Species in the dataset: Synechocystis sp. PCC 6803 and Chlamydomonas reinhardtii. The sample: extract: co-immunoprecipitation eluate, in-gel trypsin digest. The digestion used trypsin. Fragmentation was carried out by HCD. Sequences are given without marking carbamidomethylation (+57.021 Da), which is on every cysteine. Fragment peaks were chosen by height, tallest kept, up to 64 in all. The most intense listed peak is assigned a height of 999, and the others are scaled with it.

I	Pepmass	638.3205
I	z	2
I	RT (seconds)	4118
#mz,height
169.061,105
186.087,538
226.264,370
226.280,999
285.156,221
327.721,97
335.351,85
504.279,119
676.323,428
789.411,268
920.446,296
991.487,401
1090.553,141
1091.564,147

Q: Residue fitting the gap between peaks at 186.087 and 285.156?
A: The interval measures 99.069 and matches valine (V), residue mass 99.068.

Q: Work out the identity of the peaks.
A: y4 = 504.279; y6 +GD = 676.323; y7 +L = 789.411; y8 +M = 920.446; y9 +A = 991.487; y10 +V = 1090.553; b2 +GQ = 186.087; b3 +V = 285.156; b2-NH3 = 169.061; y10 13C = 1091.564

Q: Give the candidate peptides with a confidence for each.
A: GQVAMLGDELSR
P(correct): 0.99

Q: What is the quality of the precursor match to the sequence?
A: The m/z should be 638.3217 in theory, so the error is -1.9 ppm.